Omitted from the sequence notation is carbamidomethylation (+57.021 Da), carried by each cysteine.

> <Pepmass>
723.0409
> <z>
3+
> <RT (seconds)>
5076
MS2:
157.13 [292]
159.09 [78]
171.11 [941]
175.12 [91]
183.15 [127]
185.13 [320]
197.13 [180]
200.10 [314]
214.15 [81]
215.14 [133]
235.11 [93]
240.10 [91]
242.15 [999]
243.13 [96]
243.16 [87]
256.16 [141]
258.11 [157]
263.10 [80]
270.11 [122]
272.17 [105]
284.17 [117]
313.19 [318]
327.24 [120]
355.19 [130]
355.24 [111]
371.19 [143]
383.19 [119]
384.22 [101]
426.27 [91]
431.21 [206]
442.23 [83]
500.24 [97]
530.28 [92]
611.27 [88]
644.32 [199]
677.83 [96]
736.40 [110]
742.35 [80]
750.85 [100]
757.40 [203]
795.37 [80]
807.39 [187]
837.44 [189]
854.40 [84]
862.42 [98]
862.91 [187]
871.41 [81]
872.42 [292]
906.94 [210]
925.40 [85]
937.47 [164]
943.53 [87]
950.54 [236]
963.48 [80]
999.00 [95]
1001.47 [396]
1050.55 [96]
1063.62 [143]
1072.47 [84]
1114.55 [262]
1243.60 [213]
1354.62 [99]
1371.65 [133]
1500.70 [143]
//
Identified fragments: 242.15 b3, 171.11 b2, 1001.47 y8, 185.13 internal-AL, 313.19 internal-LAQ, 200.10 internal-AQ, 872.42 y7, 157.13 internal-AL-28, 1114.55 y9, 1243.60 y10, 906.94 y15^2+, 431.21 y3, 757.40 y6, 644.32 y5, 862.91 y14-17^2+, 807.39 y13^2+, 937.47 y8-64, 258.11 internal-EQ, 371.19 internal-QLE, 1500.70 y12, 256.16 internal-ALA, 215.14 internal-LE-28, 1371.65 y11, 284.17 y2, 384.22 internal-ALAQ, 750.85 y12^2+, 1354.62 y11-17, 862.42 y14-18^2+, 500.24 internal-LEQE, 243.13 internal-LE, 677.83 y11-17^2+, 1050.55 y9-64, 999.00 y17^2+, 530.28 y4, 240.10 internal-EQ-18, 426.27 b5, 442.23 internal-AQLE, 871.41 y14^2+, 214.15 a3, 963.48 y16^2+
Candidate peptides:
#1 AVALAQLEQEIEDLNVM(ox)HK, 0.99
Molecular formula: C93H155N25O32S
Share of listed intensity explained: 75%
Cleavages seen: 16 of 18
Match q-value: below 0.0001
Protein match: Uncharacterized protein (Esi_0018_0041, D7FNH0)
Location: 57-75
Observed mass: 2166.101 Da

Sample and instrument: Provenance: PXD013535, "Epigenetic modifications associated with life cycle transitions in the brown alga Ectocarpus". The sample material stems from Ectocarpus siliculosus. Sample conditions: strain: Ec32; material: histones from isolated nuclei; extract: acid-extracted histones, SDS-PAGE gel band, protease digest. Cleaved with trypsin. These are HCD spectra acquired on Q Exactive HF-X.